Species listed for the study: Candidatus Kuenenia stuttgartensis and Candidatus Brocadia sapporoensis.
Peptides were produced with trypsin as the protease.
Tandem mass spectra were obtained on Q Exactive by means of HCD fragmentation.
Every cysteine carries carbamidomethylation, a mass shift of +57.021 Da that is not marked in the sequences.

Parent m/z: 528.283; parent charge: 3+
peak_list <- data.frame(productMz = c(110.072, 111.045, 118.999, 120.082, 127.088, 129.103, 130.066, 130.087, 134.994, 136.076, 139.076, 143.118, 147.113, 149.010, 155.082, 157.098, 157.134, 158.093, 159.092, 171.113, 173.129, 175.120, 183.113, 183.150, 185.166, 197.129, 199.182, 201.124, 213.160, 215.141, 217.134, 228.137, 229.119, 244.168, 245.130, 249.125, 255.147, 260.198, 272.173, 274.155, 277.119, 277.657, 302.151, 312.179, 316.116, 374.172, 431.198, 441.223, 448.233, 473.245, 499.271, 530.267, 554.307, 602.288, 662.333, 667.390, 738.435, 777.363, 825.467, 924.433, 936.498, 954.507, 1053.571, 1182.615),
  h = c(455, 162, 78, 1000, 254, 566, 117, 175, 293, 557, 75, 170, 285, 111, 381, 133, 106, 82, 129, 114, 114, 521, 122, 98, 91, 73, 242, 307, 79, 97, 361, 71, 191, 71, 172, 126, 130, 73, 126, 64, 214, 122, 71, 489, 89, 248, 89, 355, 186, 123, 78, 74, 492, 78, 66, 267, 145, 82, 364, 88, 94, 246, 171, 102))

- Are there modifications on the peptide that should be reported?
  No, none to report.

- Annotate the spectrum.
  m/z 110.072: Imm-H
m/z 120.082: Imm-F
m/z 127.088: GP-CO internal
m/z 129.103: a2
m/z 155.082: GP internal
m/z 157.098: b2
m/z 158.093: y1-NH3
m/z 175.120: y1
m/z 201.124: EV-CO internal
m/z 217.134: PF-CO internal
m/z 229.119: EV internal
m/z 245.130: PF internal
m/z 249.125: FE-CO internal
m/z 277.119: FE internal
m/z 277.657: y4++
m/z 302.151: GPF internal
m/z 312.179: y2
m/z 374.172: PFE internal
m/z 431.198: GPFE internal
m/z 441.223: y3
m/z 473.245: PFEV internal
m/z 530.267: b5
m/z 554.307: y4
m/z 602.288: PFEVE internal
m/z 667.390: y5
m/z 738.435: y6
m/z 825.467: y7
m/z 936.498: y8-H2O
m/z 954.507: y8
m/z 1053.571: y9
m/z 1182.615: y10

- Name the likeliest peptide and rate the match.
  VGPFEVESALLEHR
Estimated confidence: 0.99
Next best: none

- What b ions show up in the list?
  b2 and b5.